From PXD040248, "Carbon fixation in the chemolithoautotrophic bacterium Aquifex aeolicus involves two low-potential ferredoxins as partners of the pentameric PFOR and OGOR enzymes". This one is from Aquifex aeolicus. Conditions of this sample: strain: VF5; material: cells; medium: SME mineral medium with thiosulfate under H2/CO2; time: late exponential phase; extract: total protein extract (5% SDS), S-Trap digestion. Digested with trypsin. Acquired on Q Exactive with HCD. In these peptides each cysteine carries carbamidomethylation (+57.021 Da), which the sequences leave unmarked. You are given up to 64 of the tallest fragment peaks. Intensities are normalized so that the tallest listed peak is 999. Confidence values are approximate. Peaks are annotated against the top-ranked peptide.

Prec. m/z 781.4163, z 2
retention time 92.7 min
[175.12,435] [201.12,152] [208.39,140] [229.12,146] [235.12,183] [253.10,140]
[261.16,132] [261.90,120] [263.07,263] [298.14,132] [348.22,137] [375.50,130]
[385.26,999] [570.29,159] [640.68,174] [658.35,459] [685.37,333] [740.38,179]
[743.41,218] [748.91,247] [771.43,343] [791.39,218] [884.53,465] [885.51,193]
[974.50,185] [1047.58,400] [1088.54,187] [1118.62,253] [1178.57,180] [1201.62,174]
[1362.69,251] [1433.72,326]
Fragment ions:
385.26	y3+
884.53	y8+
658.35	y6+
175.12	y1+
1047.58	y9+
771.43	y7+
1433.72	y13+
1118.62	y10+
1362.69	y12+
791.39	b7+
298.14	b3-NH3+
Hits:
- KADEAYLITGDPIR [99%]
Mods: none; Elemental formula: C69H112N18O23; Monoisotopic mass: 1560.8148 Da; Precursor mass error: +2.1 ppm; Bonds covered: 9 of 13; Species: Aquifex aeolicus; Neutral mass: 1560.818 Da